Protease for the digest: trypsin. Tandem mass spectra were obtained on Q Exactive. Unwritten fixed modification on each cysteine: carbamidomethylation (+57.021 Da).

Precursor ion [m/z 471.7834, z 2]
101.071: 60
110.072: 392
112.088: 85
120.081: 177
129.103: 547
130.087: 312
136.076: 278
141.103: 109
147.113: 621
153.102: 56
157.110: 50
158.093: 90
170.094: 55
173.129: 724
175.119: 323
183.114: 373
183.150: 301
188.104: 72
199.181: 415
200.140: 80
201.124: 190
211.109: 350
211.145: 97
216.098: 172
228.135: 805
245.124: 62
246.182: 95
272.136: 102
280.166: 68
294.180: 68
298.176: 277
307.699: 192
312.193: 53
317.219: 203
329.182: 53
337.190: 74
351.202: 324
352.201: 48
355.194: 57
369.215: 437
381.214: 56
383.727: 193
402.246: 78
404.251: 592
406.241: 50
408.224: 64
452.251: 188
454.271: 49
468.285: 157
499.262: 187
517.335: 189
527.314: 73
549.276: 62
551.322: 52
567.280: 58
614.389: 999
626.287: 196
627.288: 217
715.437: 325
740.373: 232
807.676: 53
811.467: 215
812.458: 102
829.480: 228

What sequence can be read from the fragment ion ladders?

From precursor m/z 471.7834 and charge 2+, the neutral mass comes to 941.552 Da.

y-ion series, C-terminus onward, starting at 19.018 (water plus a proton):
y1 147.113: +128.095 = K
y2 246.182: +99.069 = V
y3 317.219: +71.037 = A
y4 404.251: +87.032 = S
y5 517.335: +113.084 = L/I
y6 614.389: +97.054 = P
y7 715.437: +101.048 = T
y8 829.480: +114.043 = N
Going from the last y ion to the whole peptide (MH+): 113.08 = L/I

The b-ion series, read from the N-terminus, with a start of 1.007 (one proton):
b2 228.135: +227.128 = a gap that fits A + R, or L/I + N, or Q + V (order open)
b3 329.182: +101.047 = T

INTPISAVK matches; calculated mass 941.555 Da. The mass differences alone cannot distinguish L from I.

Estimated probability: 99%
Interpreted peaks:
y1-18: 129.103
y1-17: 130.087
y1: 147.113
internal IS-28: 173.129
internal IS-18: 183.114
internal PI-28: 183.150
internal NT-28: 188.104
a2: 200.140
internal IS: 201.124
b2-17: 211.109
internal PI: 211.145
internal NT: 216.098
b2: 228.135
y2: 246.182
internal PIS-18: 280.166
internal TPI-18: 294.180
internal PIS: 298.176
y6^2: 307.699
internal TPI: 312.193
y3: 317.219
b3: 329.182
internal PISA: 369.215
y4: 404.251
y8-18^2: 406.241
b4-18: 408.224
internal PISAV: 468.285
y5: 517.335
y6: 614.389
y7: 715.437
y8-18: 811.467
y8-17: 812.458
y8: 829.480